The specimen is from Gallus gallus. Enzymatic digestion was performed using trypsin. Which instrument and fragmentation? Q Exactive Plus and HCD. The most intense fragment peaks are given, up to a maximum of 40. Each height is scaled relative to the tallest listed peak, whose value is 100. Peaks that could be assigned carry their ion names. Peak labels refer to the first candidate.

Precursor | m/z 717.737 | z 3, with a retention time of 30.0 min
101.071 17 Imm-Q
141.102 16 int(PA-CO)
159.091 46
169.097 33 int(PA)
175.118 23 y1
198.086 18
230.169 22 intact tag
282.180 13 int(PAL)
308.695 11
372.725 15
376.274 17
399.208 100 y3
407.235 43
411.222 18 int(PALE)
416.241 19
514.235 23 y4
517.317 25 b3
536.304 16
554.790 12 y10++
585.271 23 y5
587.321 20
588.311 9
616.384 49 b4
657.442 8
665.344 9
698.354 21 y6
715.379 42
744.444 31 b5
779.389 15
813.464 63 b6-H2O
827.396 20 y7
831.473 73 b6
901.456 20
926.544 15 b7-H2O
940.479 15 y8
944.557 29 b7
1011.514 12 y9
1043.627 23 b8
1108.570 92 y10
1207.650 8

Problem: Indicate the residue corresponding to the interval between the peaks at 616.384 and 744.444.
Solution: The gap is 128.060, which matches glutamine (Q), residue mass 128.059.

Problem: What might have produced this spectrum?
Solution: (+229.16)-ISSVQSIVPALEIAN(+0.98)SHR (99%)

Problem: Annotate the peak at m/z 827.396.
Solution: m/z 827.396, ion y7, the last 7 residues (EIANSHR), charge 1+.

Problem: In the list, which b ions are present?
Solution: b3, b4, b5, b6, b7 and b8.

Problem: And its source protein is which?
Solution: 60 kDa heat shock protein, mitochondrial (HSPD1, Q5ZL72), residues 251 to 268.

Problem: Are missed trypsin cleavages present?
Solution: No missed cleavages.